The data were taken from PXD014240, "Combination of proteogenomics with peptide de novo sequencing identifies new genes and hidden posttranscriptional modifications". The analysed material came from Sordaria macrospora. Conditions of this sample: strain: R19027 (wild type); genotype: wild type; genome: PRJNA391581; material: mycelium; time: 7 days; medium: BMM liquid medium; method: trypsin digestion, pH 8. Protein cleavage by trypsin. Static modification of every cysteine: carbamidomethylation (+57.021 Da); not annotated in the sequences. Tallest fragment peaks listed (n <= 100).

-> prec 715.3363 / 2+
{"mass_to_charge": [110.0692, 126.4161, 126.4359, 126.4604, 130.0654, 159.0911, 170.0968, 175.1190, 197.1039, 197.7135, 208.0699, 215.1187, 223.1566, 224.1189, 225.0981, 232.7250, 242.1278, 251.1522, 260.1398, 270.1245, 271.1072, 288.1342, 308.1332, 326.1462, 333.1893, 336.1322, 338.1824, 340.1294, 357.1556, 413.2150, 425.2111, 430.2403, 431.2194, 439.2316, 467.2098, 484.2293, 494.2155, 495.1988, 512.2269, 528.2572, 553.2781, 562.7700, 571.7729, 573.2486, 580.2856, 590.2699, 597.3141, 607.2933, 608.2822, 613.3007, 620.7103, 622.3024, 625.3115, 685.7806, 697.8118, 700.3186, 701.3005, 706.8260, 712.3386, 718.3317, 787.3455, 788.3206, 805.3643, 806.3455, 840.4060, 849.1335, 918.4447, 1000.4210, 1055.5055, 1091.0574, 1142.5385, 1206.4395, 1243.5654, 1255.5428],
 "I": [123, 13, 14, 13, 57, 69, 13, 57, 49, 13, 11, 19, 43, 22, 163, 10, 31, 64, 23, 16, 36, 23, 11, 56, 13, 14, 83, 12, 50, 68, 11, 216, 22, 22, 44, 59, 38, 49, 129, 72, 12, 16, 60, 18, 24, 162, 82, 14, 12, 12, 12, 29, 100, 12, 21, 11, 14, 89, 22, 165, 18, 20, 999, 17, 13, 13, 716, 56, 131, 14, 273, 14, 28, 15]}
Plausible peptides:
* WTSHLSQCPGTR - 99%
PTMs: only the fixed ones | Chemical formula: C60H92N20O19S | Backbone bonds with an ion: 10 of 11 | Residues whose order the peaks leave open: G10-T11
Fragment annotation:
y1	175.12
y3	333.19
y4	430.24
y5	590.27
y6	718.33
y7	805.36
y8	918.44
y9	1055.51
y9 2+	528.26
y10	1142.54
y10 2+	571.77
y11 2+	622.30
b2	288.13
b4	512.23
b5	625.31
b6	712.34
b7	840.41
b8	1000.42
b11	1255.54
y4-NH3	413.22
y5-NH3	573.25
y6-H2O	700.32
y6-NH3	701.30
y7-H2O	787.35
y10-H2O 2+	562.77
y11-H2O 2+	613.30
b2-H2O	270.12
b3-H2O	357.16
b4-H2O	494.22
b5-H2O	607.29
a2	260.14
a4	484.23
a5	597.31
precursor-NH3 2+	706.83
int. SH-CO	197.10
int. HL-CO	223.16
int. SH	225.10
int. HL	251.15
int. TSH-H2O	308.13
int. TSH	326.15
int. SHL	338.18
int. SHLS	425.21
int. TSHL	439.23
imm(H)	110.07
imm(W)	159.09